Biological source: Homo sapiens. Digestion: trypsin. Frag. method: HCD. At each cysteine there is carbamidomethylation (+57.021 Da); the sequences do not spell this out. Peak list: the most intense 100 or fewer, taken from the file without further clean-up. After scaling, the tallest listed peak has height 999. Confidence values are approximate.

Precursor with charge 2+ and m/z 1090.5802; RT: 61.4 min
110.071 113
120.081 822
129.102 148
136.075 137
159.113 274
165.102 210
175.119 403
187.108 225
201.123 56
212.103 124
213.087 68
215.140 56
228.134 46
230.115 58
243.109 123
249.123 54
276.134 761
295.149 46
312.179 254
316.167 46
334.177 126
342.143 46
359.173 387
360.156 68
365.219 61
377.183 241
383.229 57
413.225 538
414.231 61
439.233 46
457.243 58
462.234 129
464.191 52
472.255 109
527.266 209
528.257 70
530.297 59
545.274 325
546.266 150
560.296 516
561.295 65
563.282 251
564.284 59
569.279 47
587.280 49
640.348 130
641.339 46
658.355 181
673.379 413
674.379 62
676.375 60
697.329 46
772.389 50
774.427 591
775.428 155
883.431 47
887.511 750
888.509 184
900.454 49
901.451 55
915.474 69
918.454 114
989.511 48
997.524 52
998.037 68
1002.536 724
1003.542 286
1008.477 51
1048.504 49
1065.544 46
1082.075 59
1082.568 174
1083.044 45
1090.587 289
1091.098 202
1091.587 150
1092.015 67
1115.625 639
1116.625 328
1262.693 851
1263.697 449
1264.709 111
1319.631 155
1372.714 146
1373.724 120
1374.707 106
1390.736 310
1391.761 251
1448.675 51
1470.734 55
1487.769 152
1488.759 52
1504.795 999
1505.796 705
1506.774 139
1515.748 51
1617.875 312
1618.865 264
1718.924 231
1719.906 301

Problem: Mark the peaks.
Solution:
* 175.12 = y1 +R
* 312.18 = y2 +H
* 413.23 = y3 +T
* 560.30 = y4 +F
* 673.38 = y5 +L
* 774.43 = y6 +T
* 887.51 = y7 +L
* 1002.54 = y8 +D
* 1115.63 = y9 +L
* 1262.69 = y10 +F
* 1390.74 = y11 +Q
* 1504.80 = y12 +N
* 1617.88 = y13 +I
* 1718.92 = y14 +T
* 997.52 = y16++ +FQ
* 187.11 = b2 +SV
* 334.18 = b3 +F
* 462.23 = b4 +Q
* 563.28 = b5 +T
* 676.38 = b6 +I
* 1065.54 = b9 +NQF
* 295.15 = y2-NH3
* 1487.77 = y12-NH3
* 915.47 = y15-NH3++
* 316.17 = b3-H2O
* 545.27 = b5-H2O
* 658.36 = b6-H2O
* 772.39 = b7-H2O
* 900.45 = b8-H2O
* 901.45 = b8-NH3
* 1048.50 = b9-NH3
* 159.11 = a2
* 1082.08 = prec-NH3++
* 1090.59 = prec++
* 212.10 = int. QT-H2O
* 215.14 = int. TI
* 228.13 = int. IN
* 230.12 = int. QT
* 243.11 = int. NQ
* 249.12 = int. FT
* 276.13 = int. FQ
* 359.17 = int. FQT-H2O
* 377.18 = int. FQT
* 457.24 = int. QTIN
* 110.07 = imm H
* 120.08 = imm F
* 414.23 = y3 M+1
* 561.30 = y4 M+1
* 564.28 = b5 M+1
* 674.38 = y5 M+1
* 775.43 = y6 M+1
* 888.51 = y7 M+1
* 1003.54 = y8 M+1
* 1091.10 = prec++ M+1
* 1116.63 = y9 M+1
* 1263.70 = y10 M+1
* 1264.71 = y10 M+2
* 1505.80 = y12 M+1
* 1618.87 = y13 M+1

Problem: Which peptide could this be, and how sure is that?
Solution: SVFQTINQFLDLTLFTHR
Match confidence: very high
Next best: -

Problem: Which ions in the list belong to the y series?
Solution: y1, y2, y3, y4, y5, y6, y7, y8, y9, y10, y11, y12, y13, y14 and y16.

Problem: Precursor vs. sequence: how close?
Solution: Theoretical m/z = 1090.5786, thus error = +1.5 ppm.

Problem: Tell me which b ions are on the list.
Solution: b2, b3, b4, b5, b6 and b9.

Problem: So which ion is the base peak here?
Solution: mz=1504.795; ion=y12; description=the last 12 residues (NQFLDLTLFTHR), charge 1+